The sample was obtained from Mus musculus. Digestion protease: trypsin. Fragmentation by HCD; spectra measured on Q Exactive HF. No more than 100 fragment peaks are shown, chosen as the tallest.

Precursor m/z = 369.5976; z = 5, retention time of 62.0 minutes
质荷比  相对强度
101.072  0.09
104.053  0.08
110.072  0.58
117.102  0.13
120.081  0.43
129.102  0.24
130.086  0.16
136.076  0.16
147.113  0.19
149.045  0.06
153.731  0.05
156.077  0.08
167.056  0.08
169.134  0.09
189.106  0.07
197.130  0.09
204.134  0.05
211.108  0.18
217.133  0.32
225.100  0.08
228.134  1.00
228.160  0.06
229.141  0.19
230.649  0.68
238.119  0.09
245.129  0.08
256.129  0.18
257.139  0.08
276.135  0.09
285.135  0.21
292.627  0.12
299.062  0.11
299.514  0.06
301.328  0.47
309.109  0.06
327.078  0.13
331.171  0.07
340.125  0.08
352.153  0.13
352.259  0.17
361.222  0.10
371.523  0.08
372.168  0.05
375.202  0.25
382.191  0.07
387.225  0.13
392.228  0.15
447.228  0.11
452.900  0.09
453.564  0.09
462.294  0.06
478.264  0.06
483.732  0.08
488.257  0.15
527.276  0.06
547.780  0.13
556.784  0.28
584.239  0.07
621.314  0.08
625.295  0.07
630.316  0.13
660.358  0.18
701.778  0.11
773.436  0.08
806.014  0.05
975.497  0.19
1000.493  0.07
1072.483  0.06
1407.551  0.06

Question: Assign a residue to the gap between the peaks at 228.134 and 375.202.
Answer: Gap of 147.068 observed, consistent with residue mass 147.068 for phenylalanine (F).

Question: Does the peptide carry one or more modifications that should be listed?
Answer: Modifications to report: none.

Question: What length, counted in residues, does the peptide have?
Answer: 15 residues in total.

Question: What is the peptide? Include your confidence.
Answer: VQFIPFHSDLGYRHK - high, 99%

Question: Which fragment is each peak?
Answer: b2 = 228.13; Imm-H = 110.07; Imm-F = 120.08; internal PF-CO = 217.13; y9^2 = 556.78; b3 = 375.20; y1-H2O = 129.10; internal FH = 285.14; y8 = 975.50; y1 = 147.11; b2-NH3 = 211.11; y5 = 660.36; y1-NH3 = 130.09; Imm-Y = 136.08; y8^2 = 488.26; y9-H2O^2 = 547.78; y6^2 = 387.23; y10^2 = 630.32; Imm-Q = 101.07; y11^3 = 452.90; internal QF = 276.14; y6 = 773.44; y9^3 = 371.52; internal FH-CO = 257.14; b11^2 = 621.31; internal HSD = 340.13; internal HS = 225.10; internal PF = 245.13; internal FHS = 372.17